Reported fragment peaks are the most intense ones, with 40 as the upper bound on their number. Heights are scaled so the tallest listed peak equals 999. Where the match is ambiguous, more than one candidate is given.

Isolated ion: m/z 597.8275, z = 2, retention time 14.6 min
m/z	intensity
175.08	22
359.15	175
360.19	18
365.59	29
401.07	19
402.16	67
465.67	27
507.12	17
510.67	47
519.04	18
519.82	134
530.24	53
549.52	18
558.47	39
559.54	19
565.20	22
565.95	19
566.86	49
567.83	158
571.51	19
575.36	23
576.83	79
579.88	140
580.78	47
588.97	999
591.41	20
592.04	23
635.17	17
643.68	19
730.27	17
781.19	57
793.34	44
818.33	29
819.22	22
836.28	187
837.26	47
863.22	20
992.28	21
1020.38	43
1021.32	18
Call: [+229.1629]-GDRYDALR [0.95]
Chemical formula: C48[13C]4H84N15[15N]O16
Precursor error: +4.1 ppm
Share of listed intensity explained: 62%
Taxon: Homo sapiens
Order not fixed by the main ion series: G1-D2, R3-D5, A6-L7
Peak identities:
175.08 y1
359.15 y3
360.19 y3 isotope
402.16 b2
510.67 b7 2+
530.24 a3
588.97 p-H2O 2+
793.34 y6
818.33 b5-H2O
836.28 b5
837.26 b5 isotope
1020.38 b7
1021.32 b7 isotope

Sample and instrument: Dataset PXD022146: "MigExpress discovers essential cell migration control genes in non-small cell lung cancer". The sample under study is from Homo sapiens. Conditions of this sample: material: cultured cells (cell lysate); medium: RPMI with 10% FBS. The digestion used trypsin. Spectra were acquired by CID fragmentation; the instrument was Orbitrap Fusion Lumos. Fragment tolerance: 0.5 m/z.